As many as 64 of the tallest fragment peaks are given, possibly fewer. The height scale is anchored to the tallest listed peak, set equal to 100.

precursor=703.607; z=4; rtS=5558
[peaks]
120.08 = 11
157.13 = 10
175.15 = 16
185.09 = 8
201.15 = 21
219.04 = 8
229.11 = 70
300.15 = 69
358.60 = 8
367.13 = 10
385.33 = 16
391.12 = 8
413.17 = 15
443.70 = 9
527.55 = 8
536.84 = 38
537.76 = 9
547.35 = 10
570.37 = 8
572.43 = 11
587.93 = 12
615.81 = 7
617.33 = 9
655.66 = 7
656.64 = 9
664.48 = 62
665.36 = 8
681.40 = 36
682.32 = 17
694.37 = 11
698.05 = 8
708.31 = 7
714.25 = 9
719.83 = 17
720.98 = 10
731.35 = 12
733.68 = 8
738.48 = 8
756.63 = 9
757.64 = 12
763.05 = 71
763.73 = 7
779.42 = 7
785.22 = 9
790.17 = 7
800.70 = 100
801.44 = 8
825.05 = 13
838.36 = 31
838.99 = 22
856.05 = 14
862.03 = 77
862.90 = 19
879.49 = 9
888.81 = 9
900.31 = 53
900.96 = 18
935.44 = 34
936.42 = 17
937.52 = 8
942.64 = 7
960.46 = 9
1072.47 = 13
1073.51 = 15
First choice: IDALIEDGRLFAGLPSAHGFNPETDR - 0.99
Molecular formula: C124H191N35O40
Share of listed intensity explained: 62%
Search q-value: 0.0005
Precursor neutral mass: 2810.399 Da
Order taken from the database: G8-F11, A12-L14, G19-F20, P22-E23, T24-D25
Peak assignments:
175.15 → y1
391.12 → y3
617.33 → y5
731.35 → y6
935.44 → y8
1072.47 → y9
536.84 → y9(2+)
572.43 → y10(2+)
615.81 → y11(2+)
664.48 → y12(2+)
785.22 → y15(2+)
681.40 → y19(3+)
719.83 → y20(3+)
763.05 → y21(3+)
800.70 → y22(3+)
838.36 → y23(3+)
900.31 → y25(3+)
229.11 → b2
300.15 → b3
413.17 → b4
157.13 → y1-18
714.25 → y6-17
201.15 → a2
120.08 → immonium F
936.42 → y8 iso1

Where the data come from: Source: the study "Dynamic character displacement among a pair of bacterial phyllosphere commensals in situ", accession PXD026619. The study's record names Rhizobium sp. Leaf68 and Sphingomonas sp. Leaf257. Digested with trypsin. MS/MS on Orbitrap Fusion, fragmentation by HCD. The fragment scans are low resolution (about ±0.5 m/z).